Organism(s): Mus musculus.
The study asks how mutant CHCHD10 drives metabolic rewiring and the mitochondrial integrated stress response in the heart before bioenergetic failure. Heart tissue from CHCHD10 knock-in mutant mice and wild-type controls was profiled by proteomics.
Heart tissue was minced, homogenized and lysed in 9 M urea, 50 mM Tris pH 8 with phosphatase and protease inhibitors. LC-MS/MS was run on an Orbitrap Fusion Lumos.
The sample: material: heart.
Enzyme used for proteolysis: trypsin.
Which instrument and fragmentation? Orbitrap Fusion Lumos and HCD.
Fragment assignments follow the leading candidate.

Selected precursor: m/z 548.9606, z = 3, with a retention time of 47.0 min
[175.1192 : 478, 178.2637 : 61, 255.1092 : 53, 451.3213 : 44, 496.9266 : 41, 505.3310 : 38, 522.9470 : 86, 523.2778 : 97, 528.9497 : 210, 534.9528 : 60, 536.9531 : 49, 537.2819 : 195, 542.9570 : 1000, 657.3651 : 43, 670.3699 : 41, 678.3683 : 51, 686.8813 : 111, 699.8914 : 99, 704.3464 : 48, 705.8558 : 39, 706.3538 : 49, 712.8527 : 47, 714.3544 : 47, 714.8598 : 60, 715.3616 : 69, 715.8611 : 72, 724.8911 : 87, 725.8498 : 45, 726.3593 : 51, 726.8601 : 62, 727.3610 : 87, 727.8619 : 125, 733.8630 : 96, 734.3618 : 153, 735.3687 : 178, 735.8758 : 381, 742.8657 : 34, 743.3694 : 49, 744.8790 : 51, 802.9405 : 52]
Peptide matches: no peptide assigned